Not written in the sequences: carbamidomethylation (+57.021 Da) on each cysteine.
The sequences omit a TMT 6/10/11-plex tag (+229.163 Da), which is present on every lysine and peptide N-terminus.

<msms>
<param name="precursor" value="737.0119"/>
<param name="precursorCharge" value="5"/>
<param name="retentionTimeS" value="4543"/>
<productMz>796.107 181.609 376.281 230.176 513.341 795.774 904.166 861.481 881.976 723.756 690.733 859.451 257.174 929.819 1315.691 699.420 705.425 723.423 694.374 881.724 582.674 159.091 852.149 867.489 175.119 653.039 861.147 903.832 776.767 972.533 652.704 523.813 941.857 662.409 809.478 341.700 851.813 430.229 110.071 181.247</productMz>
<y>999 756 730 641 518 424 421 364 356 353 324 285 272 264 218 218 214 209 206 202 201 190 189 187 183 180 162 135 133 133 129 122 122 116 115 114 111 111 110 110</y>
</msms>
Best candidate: MEAAGKPT[+27.9949]DKPNLVCGPVQICWHK (prob. 85%)
Molecular formula: C152[13C]16H270N38[15N]4O43S3
Calculated monoisotopic mass: 3679.9812 Da
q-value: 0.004
Observed mass: 3680.023 Da
Assigned peaks: y1 (376.281), y2 (513.341), y2^2+ (257.174), y3 (699.420), y4 (859.451), y4^2+ (430.229), y5 (972.533), b6^2+ (523.813), b9^2+ (694.374), b12^3+ (652.704), b14^3+ (723.423), b15^3+ (776.767), b16^3+ (795.774), b18^3+ (861.147), b19^3+ (903.832), y3-NH3^2+ (341.700), imm(H) (110.071), imm(W) (159.091), b12^3+ iso1 (653.039), b14^3+ iso1 (723.756), b16^3+ iso1 (796.107), b18^3+ iso1 (861.481), b19^3+ iso1 (904.166)

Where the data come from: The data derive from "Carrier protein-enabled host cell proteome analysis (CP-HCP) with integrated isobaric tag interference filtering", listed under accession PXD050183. Taxonomy: Escherichia coli. Sample conditions: strain: DH5-alpha; material: cell lysate digest; medium: LB broth. Digestion: trypsin. Spectra were recorded on Orbitrap Fusion using HCD fragmentation.